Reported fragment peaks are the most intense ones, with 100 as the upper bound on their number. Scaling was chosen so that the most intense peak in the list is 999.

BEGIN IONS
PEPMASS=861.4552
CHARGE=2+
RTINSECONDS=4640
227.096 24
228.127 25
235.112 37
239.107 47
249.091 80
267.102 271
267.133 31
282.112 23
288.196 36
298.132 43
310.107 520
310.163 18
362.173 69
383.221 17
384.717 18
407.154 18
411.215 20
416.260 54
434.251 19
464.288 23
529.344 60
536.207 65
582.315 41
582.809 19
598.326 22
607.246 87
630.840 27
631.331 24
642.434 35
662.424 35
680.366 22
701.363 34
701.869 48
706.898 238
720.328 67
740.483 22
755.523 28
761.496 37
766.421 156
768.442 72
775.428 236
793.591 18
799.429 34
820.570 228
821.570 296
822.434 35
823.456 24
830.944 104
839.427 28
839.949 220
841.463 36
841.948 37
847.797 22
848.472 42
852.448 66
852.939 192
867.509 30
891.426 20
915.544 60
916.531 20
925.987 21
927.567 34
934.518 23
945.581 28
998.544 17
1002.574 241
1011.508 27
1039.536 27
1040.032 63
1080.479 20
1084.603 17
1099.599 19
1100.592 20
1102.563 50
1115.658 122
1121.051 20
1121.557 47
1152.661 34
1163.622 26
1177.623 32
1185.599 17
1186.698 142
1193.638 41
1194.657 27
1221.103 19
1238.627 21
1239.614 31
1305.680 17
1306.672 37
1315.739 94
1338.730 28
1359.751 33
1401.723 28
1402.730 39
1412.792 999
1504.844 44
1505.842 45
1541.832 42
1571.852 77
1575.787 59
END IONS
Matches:
1. [Carbamyl]-EHPEALSC[Carbamidomethyl]LLLQLR [0.99]
Elemental formula: C74H124N22O23S
Monoisotopic mass: 1720.8930 Da
Precursor mass error: +1.6 ppm
Share of listed intensity explained: 42%
From protein: Integrator complex subunit 3 (INTS3, Q68E01)
Taxon: Homo sapiens
Fragment ions: 416.260 = y3 | 529.344 = y4 | 642.434 = y5 | 915.544 = y7 | 1002.574 = y8 | 1115.658 = y9 | 1186.698 = y10 | 1315.739 = y11 | 1412.792 = y12 | 706.898 = y12^2 | 775.428 = y13^2 | 536.207 = b4 | 607.246 = b5 | 720.328 = b6 | 1080.479 = b9 | 766.421 = y13-H2O^2 | 852.448 = precursor-H2O^2 | 852.939 = precursor-NH3^2

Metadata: The analysed material came from Homo sapiens. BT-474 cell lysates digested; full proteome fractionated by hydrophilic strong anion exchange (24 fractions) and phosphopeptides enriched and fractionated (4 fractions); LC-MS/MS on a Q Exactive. Protease for the digest: trypsin. The fragments were produced by HCD.